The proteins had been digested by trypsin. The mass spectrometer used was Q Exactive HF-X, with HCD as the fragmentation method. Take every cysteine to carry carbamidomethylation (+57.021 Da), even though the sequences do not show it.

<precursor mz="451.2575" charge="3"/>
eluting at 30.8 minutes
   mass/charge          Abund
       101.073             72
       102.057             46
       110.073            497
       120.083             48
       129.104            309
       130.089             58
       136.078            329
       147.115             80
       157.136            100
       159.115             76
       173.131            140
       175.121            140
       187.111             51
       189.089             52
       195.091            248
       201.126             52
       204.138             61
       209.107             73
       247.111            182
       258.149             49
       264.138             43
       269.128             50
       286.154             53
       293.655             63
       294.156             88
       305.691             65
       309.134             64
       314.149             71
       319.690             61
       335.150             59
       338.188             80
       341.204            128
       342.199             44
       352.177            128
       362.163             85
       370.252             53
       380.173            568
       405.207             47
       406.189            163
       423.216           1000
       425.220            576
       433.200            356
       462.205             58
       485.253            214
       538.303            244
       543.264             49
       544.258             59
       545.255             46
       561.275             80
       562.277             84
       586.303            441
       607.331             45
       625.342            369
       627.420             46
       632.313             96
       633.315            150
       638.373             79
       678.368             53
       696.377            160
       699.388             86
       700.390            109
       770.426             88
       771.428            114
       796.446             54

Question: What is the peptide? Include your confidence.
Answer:
- KIQQGTASLSYR: 99%

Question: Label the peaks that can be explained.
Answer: Q immonium 101.073 | Y immonium 136.078 | y1+ 175.121 | int. QQG 314.149 | b6-H2O++ 319.690 | y2+ 338.188 | b3+ 370.252 | y3+ 425.220 | y4+ 538.303 | y5-H2O+ 607.331 | y5+ 625.342 | b6-H2O+ 638.373 | y6-H2O+ 678.368 | y6+ 696.377 | b8-H2O+ 796.446
Probable co-eluting peptide: QYTSVAITGSHGK [z=3] - y1+ 147.115 | y2+ 204.138 | y5+ 485.253 | y6+ 586.303 | y7+ 699.388 | y8+ 770.426